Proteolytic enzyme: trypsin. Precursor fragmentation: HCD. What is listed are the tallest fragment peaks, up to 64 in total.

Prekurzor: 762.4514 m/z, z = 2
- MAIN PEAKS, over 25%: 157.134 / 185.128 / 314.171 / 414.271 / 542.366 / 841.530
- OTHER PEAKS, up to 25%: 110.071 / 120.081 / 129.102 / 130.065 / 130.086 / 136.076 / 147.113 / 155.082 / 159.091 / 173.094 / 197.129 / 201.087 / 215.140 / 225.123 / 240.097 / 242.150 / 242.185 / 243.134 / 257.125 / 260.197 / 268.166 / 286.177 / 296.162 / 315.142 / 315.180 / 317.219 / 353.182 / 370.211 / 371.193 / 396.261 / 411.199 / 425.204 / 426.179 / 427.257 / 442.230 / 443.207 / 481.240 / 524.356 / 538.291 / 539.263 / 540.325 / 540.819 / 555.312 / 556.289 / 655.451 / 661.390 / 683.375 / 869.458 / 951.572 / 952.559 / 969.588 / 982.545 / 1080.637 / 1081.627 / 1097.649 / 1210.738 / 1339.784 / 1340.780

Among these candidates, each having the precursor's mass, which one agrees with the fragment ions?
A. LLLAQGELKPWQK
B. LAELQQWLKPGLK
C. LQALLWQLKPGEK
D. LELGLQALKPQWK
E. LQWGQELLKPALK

Candidate B, LAELQQWLKPGLK. Counting the matched b and y ions gives 1 for A, 18 for B, 2 for C, 2 for D and 3 for E.

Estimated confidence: 99%
Assignments: [(414.27, "y4"), (314.17, "b3"), (185.13, "b2"), (542.37, "y5"), (157.13, "a2"), (841.53, "y7"), (129.10, "y1-18"), (969.59, "y8"), (952.56, "y8-17"), (655.45, "y6"), (1097.65, "y9"), (147.11, "y1"), (242.15, "internal LQ"), (130.09, "y1-17"), (268.17, "internal PGL"), (201.09, "internal AE"), (427.26, "b4"), (215.14, "internal EL-28"), (540.82, "y9-17^2"), (257.13, "internal QQ"), (396.26, "y4-18"), (443.21, "internal QQW"), (442.23, "internal AELQ"), (1210.74, "y10"), (353.18, "internal ELQ-18"), (370.21, "internal LQQ"), (260.20, "y2"), (155.08, "internal PG"), (243.13, "internal EL"), (555.31, "b5"), (317.22, "y3"), (225.12, "internal EL-18"), (286.18, "a3"), (159.09, "Imm-W"), (538.29, "b5-17"), (556.29, "internal LQQW"), (683.38, "b6"), (869.46, "b7"), (1340.78, "y11 isotope"), (661.39, "y11-18^2"), (296.16, "b3-18"), (173.09, "internal AE-28"), (982.55, "b8"), (1339.78, "y11"), (242.19, "y2-18"), (371.19, "internal ELQ")]